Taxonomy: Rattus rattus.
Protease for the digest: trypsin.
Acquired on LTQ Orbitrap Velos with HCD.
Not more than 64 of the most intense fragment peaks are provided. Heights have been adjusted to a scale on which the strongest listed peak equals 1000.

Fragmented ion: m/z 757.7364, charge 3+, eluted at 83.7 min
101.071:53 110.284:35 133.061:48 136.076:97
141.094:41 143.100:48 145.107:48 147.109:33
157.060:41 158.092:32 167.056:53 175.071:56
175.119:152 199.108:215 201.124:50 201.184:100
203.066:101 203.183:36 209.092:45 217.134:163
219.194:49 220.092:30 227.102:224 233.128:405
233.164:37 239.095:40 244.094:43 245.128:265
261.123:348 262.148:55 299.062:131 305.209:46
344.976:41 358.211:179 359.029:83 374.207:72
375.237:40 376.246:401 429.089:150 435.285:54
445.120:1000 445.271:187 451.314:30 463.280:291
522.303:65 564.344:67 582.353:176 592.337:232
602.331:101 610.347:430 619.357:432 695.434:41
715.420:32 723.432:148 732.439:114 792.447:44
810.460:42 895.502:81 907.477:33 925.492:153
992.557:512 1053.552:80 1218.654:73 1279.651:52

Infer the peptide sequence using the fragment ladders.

For precursor m/z 757.7364 and charge 3+: neutral mass 2270.187 Da.

We read the y series from the C-terminus, starting from water plus a proton (19.018):
y1 175.119: +156.101 = R
y2 262.148: +87.029 = S
y3 375.237: +113.089 = L/I
y4 522.303: +147.066 = F
y5 619.357: +97.054 = P
y6 732.439: +113.082 = L/I
y7 895.502: +163.063 = Y
y8 992.557: +97.055 = P
y10 1218.654: +226.097 = a gap consistent with E + P
From: last y ion; to: whole peptide (MH+); difference: 1052.54 = a gap, left open

b ladder, read from the N-terminal end, beginning with a proton (1.007):
b1 376.246: +375.239 = A with the terminal +304.21
b2 463.280: +87.034 = S
b3 610.347: +147.067 = F
b4 723.432: +113.085 = L/I
b5 810.460: +87.028 = S
b6 925.492: +115.032 = D
b7 1053.552: +128.060 = Q
b9 1279.651: +226.099 = a gap consistent with E + P

Combined: [iTRAQ8plex]-ASFLSDQ<gap 226.099>PYLPFLSR. These steps give only the mass of each gap. L is written for L/I.

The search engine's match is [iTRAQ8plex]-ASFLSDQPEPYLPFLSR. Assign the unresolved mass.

- PE: calculated 226.095, observed 226.099
Peptide mass: 2270.189 Da (calculated).

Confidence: 99%
Fragment assignments: y(8) (992.56), y(5) (619.36), b(3) (610.35), internal PY-CO (233.13), b(1) (376.25), internal PY (261.12), b(2) (463.28), internal PF (245.13), b(3)-H2O (592.34), internal PE (227.10), internal PE-CO (199.11), b(2)-H2O (445.27), y(3)-NH3 (358.21), a(3) (582.35), internal PF-CO (217.13), b(6) (925.49), y(1) (175.12), b(4) (723.43), y(6) (732.44), internal SD (203.07), y(5)-NH3 (602.33), Y immonium (136.08), y(7) (895.50), b(7) (1053.55), y(10) (1218.65), internal PYL (374.21), y(4) (522.30), internal SD-CO (175.07), y(2) (262.15), a(2) (435.29), Q immonium (101.07), b(9) (1279.65), internal LS (201.12), tag ion (305.21), internal PE-H2O (209.09), b(5)-H2O (792.45), internal DQ (244.09), b(5) (810.46), a(4) (695.43), y(3) (375.24), b(6)-H2O (907.48), y(1)-NH3 (158.09), y(6)-NH3 (715.42)